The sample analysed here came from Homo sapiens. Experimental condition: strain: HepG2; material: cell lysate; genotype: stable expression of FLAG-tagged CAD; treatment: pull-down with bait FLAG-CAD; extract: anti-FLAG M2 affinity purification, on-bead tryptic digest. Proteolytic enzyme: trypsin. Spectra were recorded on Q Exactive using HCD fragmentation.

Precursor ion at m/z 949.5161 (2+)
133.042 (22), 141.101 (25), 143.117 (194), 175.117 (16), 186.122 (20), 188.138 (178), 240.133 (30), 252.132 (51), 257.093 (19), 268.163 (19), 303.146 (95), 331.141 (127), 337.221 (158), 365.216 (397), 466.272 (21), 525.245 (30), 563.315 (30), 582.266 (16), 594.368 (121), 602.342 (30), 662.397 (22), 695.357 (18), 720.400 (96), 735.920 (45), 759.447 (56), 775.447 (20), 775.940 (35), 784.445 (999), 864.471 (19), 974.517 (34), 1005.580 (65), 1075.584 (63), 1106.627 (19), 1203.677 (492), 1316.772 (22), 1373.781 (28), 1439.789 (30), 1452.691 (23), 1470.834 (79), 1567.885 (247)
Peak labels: y5 = 594.37; y10 = 1005.58; y11 +T = 1106.63; y12 +P = 1203.68; y12^2 = 602.34; y13 +I = 1316.77; y14 +G = 1373.78; y15 +P = 1470.83; y15^2 = 735.92; y16 +P = 1567.89; y16^2 = 784.45; b2 +[Carbamidomethyl]-LC[Carbamidomethyl] = 331.14; b4 +PP = 525.25; b5 +G = 582.27; b6 +I = 695.36; y16-H2O^2 = 775.45; y16-NH3^2 = 775.94; a1 = 143.12; a2 = 303.15; int PPG = 252.13; int PGI = 268.16; int PPGI = 365.22; int PPGIPT = 563.32; imm(C(cam)) = 133.04
First choice: [Carbamidomethyl]-LC[Carbamidomethyl]PPGIPTPGSGLPPPRK - medium, 80%; or another sequence or form - very low, 20%